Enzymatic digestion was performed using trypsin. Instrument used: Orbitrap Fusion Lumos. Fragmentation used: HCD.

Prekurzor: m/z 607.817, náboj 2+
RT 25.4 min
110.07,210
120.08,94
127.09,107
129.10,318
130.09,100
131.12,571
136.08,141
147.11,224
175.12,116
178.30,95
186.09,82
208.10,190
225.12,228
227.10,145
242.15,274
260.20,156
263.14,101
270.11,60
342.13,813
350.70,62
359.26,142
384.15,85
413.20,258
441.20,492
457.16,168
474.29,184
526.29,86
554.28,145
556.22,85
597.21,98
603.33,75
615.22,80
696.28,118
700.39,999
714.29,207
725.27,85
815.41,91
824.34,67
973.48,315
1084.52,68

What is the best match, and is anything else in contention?
LQGTDPEDVIK (very strong)

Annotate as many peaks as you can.
129.10: y1-H2O
130.09: y1-NH3
147.11: y1
225.12: b2-NH3
242.15: b2
260.20: y2
342.13: internal DPE
350.70: y6++
359.26: y3
441.20: internal PEDV
457.16: internal DPED
474.29: y4
554.28: internal PEDVI
603.33: y5
700.39: y6
815.41: y7
973.48: y9
1084.52: y10-NH3